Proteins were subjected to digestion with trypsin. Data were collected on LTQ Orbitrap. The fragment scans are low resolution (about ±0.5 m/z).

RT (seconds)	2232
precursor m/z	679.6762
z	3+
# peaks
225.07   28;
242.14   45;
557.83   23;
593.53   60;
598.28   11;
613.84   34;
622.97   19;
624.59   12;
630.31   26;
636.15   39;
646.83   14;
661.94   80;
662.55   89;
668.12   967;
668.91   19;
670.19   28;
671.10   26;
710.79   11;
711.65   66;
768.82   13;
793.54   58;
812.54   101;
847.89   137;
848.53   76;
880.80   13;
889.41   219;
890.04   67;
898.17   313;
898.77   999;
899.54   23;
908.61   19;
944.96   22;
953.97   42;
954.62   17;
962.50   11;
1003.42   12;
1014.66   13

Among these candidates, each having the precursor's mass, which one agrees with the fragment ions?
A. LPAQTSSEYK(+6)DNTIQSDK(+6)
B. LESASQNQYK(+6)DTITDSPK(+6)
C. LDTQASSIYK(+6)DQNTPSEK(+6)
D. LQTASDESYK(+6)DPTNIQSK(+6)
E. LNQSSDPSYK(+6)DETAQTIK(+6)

D, peptide LQTASDESYK(+6)DPTNIQSK(+6).

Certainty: firm, 99%
Interpreted peaks: 898.77 -> y16^2 | 889.41 -> y16-H2O^2 | 847.89 -> y15^2 | 812.54 -> y14^2 | 662.55 -> b12-H2O^2 | 711.65 -> y12^2 | 793.54 -> y7 | 242.14 -> b2 | 613.84 -> b11-H2O^2 | 225.07 -> b2-NH3